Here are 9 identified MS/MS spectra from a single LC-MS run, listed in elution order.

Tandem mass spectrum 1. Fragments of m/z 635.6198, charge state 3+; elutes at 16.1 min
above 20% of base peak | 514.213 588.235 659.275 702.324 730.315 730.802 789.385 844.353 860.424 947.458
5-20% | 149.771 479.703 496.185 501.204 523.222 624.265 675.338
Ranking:
#1 RDDNSAANNSANEK[+114.0429]ER - 99%
Error: +0.4 ppm; Matched intensity: 82%; Protein match: Eukaryotic translation initiation factor 4 gamma 2 (Eif4g2, Q62448); Neutral mass: 1903.838 Da
Assignments:
- b9^2, 479.703
- b4, 501.204
- b10-H2O^2, 514.213
- b10^2, 523.222
- b5, 588.235
- b6, 659.275
- y4, 675.338
- b7, 730.315
- y5, 789.385
- b8, 844.353
- y6, 860.424
- y7, 947.458

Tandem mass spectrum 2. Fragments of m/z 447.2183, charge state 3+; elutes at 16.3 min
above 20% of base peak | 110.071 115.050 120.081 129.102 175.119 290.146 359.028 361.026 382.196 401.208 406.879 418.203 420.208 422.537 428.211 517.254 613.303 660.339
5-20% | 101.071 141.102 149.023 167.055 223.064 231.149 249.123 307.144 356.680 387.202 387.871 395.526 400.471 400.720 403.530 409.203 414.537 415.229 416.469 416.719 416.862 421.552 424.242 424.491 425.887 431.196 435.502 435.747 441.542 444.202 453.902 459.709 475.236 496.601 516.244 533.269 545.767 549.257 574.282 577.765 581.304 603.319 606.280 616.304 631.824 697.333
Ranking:
#1 KFEQM[+15.9949]K[+114.0429]QDR - 99%
Error: -1.5 ppm; Matched intensity: 24%; Protein match: Polyadenylate-binding protein 1 (Pabpc1, P29341); Neutral mass: 1338.633 Da
Assignments:
- Imm-Q, 101.071
- Imm-F, 120.081
- y1, 175.119
- y2, 290.146
- b3-H2O, 387.202
- y3, 418.203
- precursor-CH4SO^3, 425.887
- precursor-NH3^3, 441.542
- y6-NH3^2, 459.709
- b4-NH3, 516.244
- b4, 533.269
- y8^2, 606.280
- b5-CH4SO, 616.304
- y4, 660.339

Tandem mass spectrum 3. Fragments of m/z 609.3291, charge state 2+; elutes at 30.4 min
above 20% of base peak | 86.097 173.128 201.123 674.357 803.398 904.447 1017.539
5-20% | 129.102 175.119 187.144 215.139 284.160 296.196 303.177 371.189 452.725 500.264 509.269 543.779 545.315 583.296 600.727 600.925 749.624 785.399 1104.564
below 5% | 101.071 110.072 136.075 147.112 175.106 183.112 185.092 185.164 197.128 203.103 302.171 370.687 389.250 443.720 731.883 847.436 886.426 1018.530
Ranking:
#1 LSLTEEK[+114.0429]QR - 99%
Error: +2.0 ppm; Matched intensity: 83%; Protein match: ATP-binding cassette sub-family D member 1 (Abcd1, P48410); Neutral mass: 1216.644 Da
Assignments:
- Imm-L/I, 86.097
- Imm-Q, 101.071
- a2, 173.128
- y1, 175.119
- b2-H2O, 183.112
- int. LT-CO, 187.144
- int. LT-H2O, 197.128
- b2, 201.123
- int. LT, 215.139
- int. SLT-H2O, 284.160
- b3-H2O, 296.196
- int. SLT, 302.171
- y2, 303.177
- y6-H2O^2, 443.720
- y6^2, 452.725
- y7-H2O^2, 500.264
- y7^2, 509.269
- y8-H2O^2, 543.779
- y3, 545.315
- y4, 674.357
- y5, 803.398
- y6, 904.447
- y7, 1017.539
- y8, 1104.564

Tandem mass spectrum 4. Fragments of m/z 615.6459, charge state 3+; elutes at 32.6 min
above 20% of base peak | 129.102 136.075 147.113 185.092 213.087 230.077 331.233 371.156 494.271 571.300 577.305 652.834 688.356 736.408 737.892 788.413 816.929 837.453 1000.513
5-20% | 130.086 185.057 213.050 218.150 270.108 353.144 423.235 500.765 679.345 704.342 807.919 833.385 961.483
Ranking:
#1 DPGTVATK[+114.0429]KEEEDLAK - 95%
Error: -0.3 ppm; Matched intensity: 65%; Protein match: Signal transducing adapter molecule 1 (Stam, P70297); Neutral mass: 1843.916 Da
Assignments:
- y1-H2O, 129.102
- y1-NH3, 130.086
- y1, 147.113
- a2, 185.092
- b2, 213.087
- y2, 218.150
- b3, 270.108
- y3, 331.233
- b4-H2O, 353.144
- b4, 371.156
- b10^2, 571.300
- y15^3, 577.305
- y10^2, 652.834
- y11-H2O^2, 679.345
- y11^2, 688.356
- y6, 704.342
- y12^2, 737.892
- y13^2, 788.413
- y14-H2O^2, 807.919
- y14^2, 816.929
- y7, 833.385
- y8, 961.483

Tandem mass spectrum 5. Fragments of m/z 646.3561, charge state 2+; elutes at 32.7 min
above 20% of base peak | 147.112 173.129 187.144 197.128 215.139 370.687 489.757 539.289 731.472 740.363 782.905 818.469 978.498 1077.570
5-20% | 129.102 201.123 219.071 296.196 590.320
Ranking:
#1 ITVC[+57.0215]GK[+114.0429]TSLAK - 90%
Error: +0.8 ppm; Matched intensity: 71%; Protein match: BTB/POZ domain-containing protein KCTD12 (Kctd12, Q6WVG3); Neutral mass: 1290.698 Da
Assignments:
- y1-H2O, 129.102
- y1, 147.112
- a2, 187.144
- b2-H2O, 197.128
- y2-NH3, 201.123
- b2, 215.139
- b3-H2O, 296.196
- y8^2, 489.757
- y9^2, 539.289
- y7, 818.469
- y8, 978.498
- y9, 1077.570

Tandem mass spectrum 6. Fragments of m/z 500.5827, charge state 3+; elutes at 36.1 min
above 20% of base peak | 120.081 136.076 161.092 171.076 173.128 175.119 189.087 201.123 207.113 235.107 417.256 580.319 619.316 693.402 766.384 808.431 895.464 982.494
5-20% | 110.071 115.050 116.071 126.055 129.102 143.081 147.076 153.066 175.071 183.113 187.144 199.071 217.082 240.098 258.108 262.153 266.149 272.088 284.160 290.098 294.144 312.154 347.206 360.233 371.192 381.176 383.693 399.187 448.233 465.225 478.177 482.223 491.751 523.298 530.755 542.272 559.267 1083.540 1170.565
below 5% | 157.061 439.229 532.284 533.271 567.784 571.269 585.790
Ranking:
#1 ESLSTSSDLYK[+114.0429]R - 99%
Error: -0.1 ppm; Matched intensity: 55%; Protein match: Pumilio homolog 2 (Pum2, Q80U58); Neutral mass: 1498.726 Da
Assignments:
- Imm-Y, 136.076
- int. SS-CO, 147.076
- int. SS-H2O, 157.061
- int. SL-CO, 173.128
- int. SS, 175.071
- y1, 175.119
- int. SL-H2O, 183.113
- a2, 189.087
- b2-H2O, 199.071
- int. SL, 201.123
- b2, 217.082
- int. SSD-H2O, 272.088
- int. SSD, 290.098
- b3-H2O, 312.154
- y4^2, 347.206
- b4-H2O, 399.187
- y2, 417.256
- y6-H2O^2, 439.229
- y6^2, 448.233
- y7^2, 491.751
- y8-H2O^2, 533.271
- y8^2, 542.272
- y3, 580.319
- y9^2, 585.790
- y4, 693.402
- y5, 808.431
- y6, 895.464
- y7, 982.494
- y8, 1083.540
- y9, 1170.565

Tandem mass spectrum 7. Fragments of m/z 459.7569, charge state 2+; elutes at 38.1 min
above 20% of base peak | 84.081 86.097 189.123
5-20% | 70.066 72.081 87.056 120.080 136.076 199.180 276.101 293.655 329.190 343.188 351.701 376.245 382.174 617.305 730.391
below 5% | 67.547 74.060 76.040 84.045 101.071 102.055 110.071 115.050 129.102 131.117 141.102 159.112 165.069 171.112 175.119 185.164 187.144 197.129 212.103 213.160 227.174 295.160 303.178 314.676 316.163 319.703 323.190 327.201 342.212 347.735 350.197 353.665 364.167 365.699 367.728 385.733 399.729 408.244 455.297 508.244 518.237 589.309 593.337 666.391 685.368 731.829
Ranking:
#1 M[+15.9949]QK[+114.0429]VLLG - 99%
Error: -1.3 ppm; Matched intensity: 52%; Protein match: Leucine-rich repeat-containing protein 58 (Lrrc58, Q3UGP9); Neutral mass: 917.499 Da
Assignments:
- Imm-V, 72.081
- y1, 76.040
- Imm-Q-NH3, 84.045
- Imm-L/I, 86.097
- Imm-Q, 101.071
- y2-H2O, 171.112
- int. VL-CO, 185.164
- y2, 189.123
- int. LL-CO, 199.180
- b2-CH4SO, 212.103
- int. VL, 213.160
- int. LL, 227.174
- b2, 276.101
- int. K[+114.0429]V, 342.212
- b5^2, 365.699
- int. K[+114.0429]VL, 455.297
- b3, 518.237
- a4, 589.309
- b4, 617.305
- b5-CH4SO, 666.391
- b5, 730.391

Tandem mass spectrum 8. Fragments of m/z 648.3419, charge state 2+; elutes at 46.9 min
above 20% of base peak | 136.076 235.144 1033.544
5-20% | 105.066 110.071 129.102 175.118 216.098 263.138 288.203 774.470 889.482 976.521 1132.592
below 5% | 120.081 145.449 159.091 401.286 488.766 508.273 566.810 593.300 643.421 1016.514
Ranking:
#1 YVGSDMK[+114.0429]LLR - 99%
Error: -0.9 ppm; Matched intensity: 87%; Protein match: Prolow-density lipoprotein receptor-related protein 1 (Lrp1, Q91ZX7); Neutral mass: 1294.669 Da
Assignments:
- Imm-Y, 136.076
- y1, 175.118
- a2, 235.144
- b2, 263.138
- y2, 288.203
- y3, 401.286
- y7^2, 488.766
- y8-H2O^2, 508.273
- y9^2, 566.810
- y4, 643.421
- y5, 774.470
- y6, 889.482
- y7, 976.521
- y8-NH3, 1016.514
- y8, 1033.544

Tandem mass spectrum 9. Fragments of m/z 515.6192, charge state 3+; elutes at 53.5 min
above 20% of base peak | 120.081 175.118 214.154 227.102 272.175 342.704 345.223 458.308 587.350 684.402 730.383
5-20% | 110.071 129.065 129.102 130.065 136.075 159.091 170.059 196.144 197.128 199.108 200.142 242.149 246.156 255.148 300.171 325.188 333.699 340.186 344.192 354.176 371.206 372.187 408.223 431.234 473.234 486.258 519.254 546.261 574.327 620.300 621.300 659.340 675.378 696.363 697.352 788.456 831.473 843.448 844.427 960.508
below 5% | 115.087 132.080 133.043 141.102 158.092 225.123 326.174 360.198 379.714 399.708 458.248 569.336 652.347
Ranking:
#1 QITK[+114.0429]EFPELVAR - 99%
Error: -0.0 ppm; Matched intensity: 63%; Protein match: Protein ecdysoneless homolog (Ecd, Q9CS74); Neutral mass: 1543.836 Da
Assignments:
- Imm-F, 120.081
- y1-NH3, 158.092
- y1, 175.118
- int. PE-CO, 199.108
- a2, 214.154
- b2-NH3, 225.123
- int. PE, 227.102
- b2, 242.149
- y2, 246.156
- b3-H2O, 325.188
- b3-NH3, 326.174
- y6-H2O^2, 333.699
- int. PEL, 340.186
- y6^2, 342.704
- int. TK[+114.0429], 344.192
- y3, 345.223
- int. K[+114.0429]E-H2O, 354.176
- int. K[+114.0429]E, 372.187
- y4, 458.308
- int. TK[+114.0429]E, 473.234
- int. K[+114.0429]EF, 519.254
- y5-H2O, 569.336
- y5, 587.350
- int. TK[+114.0429]EF, 620.300
- y10^2, 652.347
- y6, 684.402
- b5-H2O, 696.363
- b5-NH3, 697.352
- y7, 831.473
- y8, 960.508

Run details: Sample origin: Mus musculus. The study profiles protein ubiquitination in mouse macrophages polarized by different stimuli. Macrophages treated with PBS (control), LPS (pro-inflammatory) or IL-4 (alternative stimulation) were subjected to ubiquitin-remnant (K-ε-GG) peptide enrichment and label-free LC-MS/MS, one run per condition. The proteins had been digested by trypsin. These are HCD spectra acquired on Q Exactive.